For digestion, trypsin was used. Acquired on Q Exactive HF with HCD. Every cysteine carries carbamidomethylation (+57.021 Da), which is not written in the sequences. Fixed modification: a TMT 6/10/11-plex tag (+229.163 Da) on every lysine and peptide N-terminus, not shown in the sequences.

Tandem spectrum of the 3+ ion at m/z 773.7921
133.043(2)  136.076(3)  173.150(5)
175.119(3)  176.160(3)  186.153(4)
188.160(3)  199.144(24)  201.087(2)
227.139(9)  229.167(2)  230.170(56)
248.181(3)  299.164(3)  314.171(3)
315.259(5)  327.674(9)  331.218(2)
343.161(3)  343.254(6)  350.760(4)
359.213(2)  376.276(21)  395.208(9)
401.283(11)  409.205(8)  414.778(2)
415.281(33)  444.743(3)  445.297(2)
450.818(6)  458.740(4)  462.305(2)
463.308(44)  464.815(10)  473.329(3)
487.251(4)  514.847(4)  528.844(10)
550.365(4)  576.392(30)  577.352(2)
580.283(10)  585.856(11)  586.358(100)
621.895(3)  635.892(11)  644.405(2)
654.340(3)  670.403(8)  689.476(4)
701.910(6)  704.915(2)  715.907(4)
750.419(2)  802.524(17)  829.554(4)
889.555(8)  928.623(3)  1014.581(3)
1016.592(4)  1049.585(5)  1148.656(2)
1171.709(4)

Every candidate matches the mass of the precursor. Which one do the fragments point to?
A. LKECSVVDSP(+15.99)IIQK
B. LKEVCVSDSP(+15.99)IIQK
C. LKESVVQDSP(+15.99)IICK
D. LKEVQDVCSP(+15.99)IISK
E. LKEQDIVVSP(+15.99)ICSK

Result: D, LKEVQDVCSP(+15.99)IISK. Matched ions (b and y): 5 for A, 7 for B, 6 for C, 19 for D and 6 for E.

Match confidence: good
Assigned peaks:
ion	m/z
y1	376.276
y2	463.308
y3	576.392
y4	689.476
y5	802.524
y6	889.555
y7	1049.585
y8	1148.656
b1	343.254
b2^2	350.760
b3	829.554
b3^2	415.281
b4	928.623
b4^2	464.815
b5^2	528.844
b6	1171.709
b6^2	586.358
b7^2	635.892
b8^2	715.907
y2-18	445.297
b6-18^2	577.352
b9-18^2	750.419
a1	315.259
P(+15.99)I-28 internal	199.144
SP(+15.99) internal	201.087
P(+15.99)I internal	227.139
SP(+15.99)I internal	314.171
VQD internal	343.161
Imm-C(cam)	133.043
tag ion	230.170